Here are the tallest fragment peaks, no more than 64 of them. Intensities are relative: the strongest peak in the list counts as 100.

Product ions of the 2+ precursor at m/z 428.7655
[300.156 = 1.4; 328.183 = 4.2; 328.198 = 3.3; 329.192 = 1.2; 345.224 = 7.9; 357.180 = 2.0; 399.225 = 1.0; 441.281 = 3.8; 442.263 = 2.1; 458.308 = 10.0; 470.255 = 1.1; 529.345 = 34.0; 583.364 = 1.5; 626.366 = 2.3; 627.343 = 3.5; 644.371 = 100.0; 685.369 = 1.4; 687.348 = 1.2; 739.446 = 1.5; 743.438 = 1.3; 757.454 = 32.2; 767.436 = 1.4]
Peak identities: internal LDA 300.156, b3 328.183, y3-17 328.198, y3 345.224, b4 399.225, y4-17 441.281, y4 458.308, y5 529.345, y6-18 626.366, y6-17 627.343, y6 644.371, y7-18 739.446, y7 757.454
Rank 1: VLDALGLR
Probability: 99%
Next best: none found
PTMs: none
Formula: C38H69N11O11
Calculated mass: 855.5178 Da
Precursor mass error: -1.6 ppm
Intensity explained: 94%
Source protein: Large ribosomal subunit protein uL30 (rpmD, A0A5C6KWX1)
Location: 22-29
Observed mass: 855.516 Da
Residues the ladder does not order: G6-R8

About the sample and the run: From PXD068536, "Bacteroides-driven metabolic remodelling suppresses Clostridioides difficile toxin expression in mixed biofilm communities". Derived from Phocaeicola dorei CL02T00C15. The study asks how Bacteroides species change Clostridioides difficile toxin expression in mixed biofilms. Proteomics compares Phocaeicola (Bacteroides) dorei biofilms grown alone with biofilms co-cultured with C. difficile, three biological replicates each. Recorded for this sample: strain: CL02T00C15; medium: SAB+ broth. Protein digestion was performed with trypsin. Instrument used: timsTOF Pro.